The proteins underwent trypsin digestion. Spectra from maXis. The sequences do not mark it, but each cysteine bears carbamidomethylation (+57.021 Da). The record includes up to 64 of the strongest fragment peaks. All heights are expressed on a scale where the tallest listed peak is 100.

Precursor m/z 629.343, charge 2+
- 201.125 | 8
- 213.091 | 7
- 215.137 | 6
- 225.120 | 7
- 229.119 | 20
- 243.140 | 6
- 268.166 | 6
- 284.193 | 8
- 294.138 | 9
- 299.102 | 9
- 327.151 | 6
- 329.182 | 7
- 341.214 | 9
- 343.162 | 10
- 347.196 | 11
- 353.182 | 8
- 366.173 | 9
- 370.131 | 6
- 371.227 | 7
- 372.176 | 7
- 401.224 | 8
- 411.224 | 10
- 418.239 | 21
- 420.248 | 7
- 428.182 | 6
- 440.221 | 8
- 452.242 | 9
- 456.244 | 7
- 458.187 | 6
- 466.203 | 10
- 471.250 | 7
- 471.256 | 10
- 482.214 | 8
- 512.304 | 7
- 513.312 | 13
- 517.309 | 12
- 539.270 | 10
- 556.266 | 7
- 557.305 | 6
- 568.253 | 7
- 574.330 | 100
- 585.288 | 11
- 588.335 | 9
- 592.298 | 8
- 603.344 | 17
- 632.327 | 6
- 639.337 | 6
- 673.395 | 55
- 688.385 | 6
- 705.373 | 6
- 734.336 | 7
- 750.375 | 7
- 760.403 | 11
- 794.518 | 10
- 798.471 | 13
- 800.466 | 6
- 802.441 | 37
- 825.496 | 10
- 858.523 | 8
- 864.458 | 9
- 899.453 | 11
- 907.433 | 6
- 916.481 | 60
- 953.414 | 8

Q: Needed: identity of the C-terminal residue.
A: Arginine, symbol R.

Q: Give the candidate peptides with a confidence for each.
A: DLLNEVGVATAR
Chance of being right: 0.99

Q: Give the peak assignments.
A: a2 = 201.13, b2 = 229.12, int. GVAT = 329.18, int. NEV = 343.16, y4 = 418.24, b4 = 456.24, y5 = 517.31, y6-NH3 = 557.31, y6 = 574.33, b5 = 585.29, y7 = 673.40, y8 = 802.44, y9-NH3 = 899.45, y9 = 916.48

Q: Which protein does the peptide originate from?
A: Chaperone protein ClpB1 (CLPB1, P42730), residues 125 to 136; the same sequence is also encoded elsewhere (other genes: 1).

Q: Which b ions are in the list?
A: b2, b4 and b5.

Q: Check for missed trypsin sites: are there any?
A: Missed cleavages: none.

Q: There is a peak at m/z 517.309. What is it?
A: m/z 517.309 is due to y5, that is, the last 5 residues (VATAR), charge 1+.